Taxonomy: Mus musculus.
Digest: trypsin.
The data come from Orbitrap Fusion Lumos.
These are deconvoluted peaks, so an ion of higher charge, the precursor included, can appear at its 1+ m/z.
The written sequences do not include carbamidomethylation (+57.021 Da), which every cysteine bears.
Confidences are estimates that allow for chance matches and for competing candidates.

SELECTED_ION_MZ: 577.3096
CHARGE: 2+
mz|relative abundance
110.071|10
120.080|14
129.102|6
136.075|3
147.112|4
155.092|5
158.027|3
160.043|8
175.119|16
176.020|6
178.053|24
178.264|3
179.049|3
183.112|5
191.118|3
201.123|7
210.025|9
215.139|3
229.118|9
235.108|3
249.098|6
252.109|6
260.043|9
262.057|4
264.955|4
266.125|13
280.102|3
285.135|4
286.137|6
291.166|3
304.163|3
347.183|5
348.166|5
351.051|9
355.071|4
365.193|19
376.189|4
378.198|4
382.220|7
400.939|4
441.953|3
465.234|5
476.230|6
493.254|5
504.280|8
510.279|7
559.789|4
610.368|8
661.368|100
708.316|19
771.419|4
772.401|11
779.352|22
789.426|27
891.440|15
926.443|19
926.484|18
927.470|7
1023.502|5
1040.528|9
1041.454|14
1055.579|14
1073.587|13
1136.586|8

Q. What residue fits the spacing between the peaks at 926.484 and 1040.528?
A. The residue mass of asparagine (N) is 114.043, which matches the gap of 114.044.

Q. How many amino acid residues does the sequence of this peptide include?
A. 9 amino acid residues.

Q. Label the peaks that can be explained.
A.
175.119	y(1)+ +R
304.163	y(2)+ +E
661.368	y(5)+ +PFL
789.426	y(6)+ +Q
926.484	y(7)+ +H
1040.528	y(8)+ +N
365.193	b(3)+ +INH
493.254	b(4)+ +Q
771.419	y(6)-H2O+
772.401	y(6)-NH3+
1023.502	y(8)-NH3+
347.183	b(3)-H2O+
348.166	b(3)-NH3+
476.230	b(4)-NH3+
252.109	int NH
266.125	int HQ
110.071	imm H
120.080	imm F

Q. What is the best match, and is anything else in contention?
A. INHQPFLER
Est. probability: 99%

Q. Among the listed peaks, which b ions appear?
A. b3 and b4.